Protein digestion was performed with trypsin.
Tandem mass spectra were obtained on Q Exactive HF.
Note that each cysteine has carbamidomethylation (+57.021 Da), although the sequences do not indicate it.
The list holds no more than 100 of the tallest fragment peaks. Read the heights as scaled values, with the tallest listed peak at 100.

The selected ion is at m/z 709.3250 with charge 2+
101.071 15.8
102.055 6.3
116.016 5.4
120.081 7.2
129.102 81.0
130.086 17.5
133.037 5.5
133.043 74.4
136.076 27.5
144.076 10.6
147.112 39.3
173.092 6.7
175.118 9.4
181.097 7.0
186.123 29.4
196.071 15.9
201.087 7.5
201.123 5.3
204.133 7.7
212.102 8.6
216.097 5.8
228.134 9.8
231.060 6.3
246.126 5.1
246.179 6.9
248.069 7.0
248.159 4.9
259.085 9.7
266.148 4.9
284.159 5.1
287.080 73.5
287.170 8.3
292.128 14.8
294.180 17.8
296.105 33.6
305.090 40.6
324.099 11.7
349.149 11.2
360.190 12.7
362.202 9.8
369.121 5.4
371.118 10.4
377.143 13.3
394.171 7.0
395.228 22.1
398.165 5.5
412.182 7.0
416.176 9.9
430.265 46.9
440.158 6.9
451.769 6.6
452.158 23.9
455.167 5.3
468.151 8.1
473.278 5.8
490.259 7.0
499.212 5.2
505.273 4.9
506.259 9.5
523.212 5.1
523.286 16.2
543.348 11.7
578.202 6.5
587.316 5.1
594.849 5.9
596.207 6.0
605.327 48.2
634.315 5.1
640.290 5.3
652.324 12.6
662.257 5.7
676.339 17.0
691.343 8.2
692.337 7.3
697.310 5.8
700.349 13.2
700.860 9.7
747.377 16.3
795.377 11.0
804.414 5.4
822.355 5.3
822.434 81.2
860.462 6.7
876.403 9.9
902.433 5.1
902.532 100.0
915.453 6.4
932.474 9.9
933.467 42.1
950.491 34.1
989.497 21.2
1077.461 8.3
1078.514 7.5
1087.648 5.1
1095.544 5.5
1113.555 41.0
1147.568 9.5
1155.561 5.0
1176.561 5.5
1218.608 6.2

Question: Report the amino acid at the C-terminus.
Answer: Lysine, symbol K.

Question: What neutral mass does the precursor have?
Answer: In daltons, 1416.635, from (m/z − 1.00728) × 2.

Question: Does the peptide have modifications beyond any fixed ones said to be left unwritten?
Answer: No, there is none to report.

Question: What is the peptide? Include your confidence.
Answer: GSCYQIGEQTFK (very high)

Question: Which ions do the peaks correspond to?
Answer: 147.112 -> y1 +K, 294.180 -> y2 +F, 395.228 -> y3 +T, 523.286 -> y4 +Q, 652.324 -> y5 +E, 822.434 -> y7 +IG, 950.491 -> y8 +Q, 1113.555 -> y9 +Y, 305.090 -> b3 +GSC, 468.151 -> b4 +Y, 596.207 -> b5 +Q, 129.102 -> y1-H2O, 130.086 -> y1-NH3, 505.273 -> y4-H2O, 506.259 -> y4-NH3, 634.315 -> y5-H2O, 691.343 -> y6-H2O, 932.474 -> y8-H2O, 933.467 -> y8-NH3, 1095.544 -> y9-H2O, 287.080 -> b3-H2O, 578.202 -> b5-H2O, 440.158 -> a4, 416.176 -> GEQT internal, 452.158 -> CYQ internal, 101.071 -> Imm-Q, 102.055 -> Imm-E, 120.081 -> Imm-F, 133.043 -> Imm-C(cam), 136.076 -> Imm-Y
Probable second peptide in the scan: EAAGTELAWQSAGK, 2+, precursor 709.85. Ions: 201.087 -> b2, 204.133 -> y2, 362.202 -> y4, 490.259 -> y5, 676.339 -> y6, 747.377 -> y7, 860.462 -> y8, 989.497 -> y9, 1147.568 -> y11, 1218.608 -> y12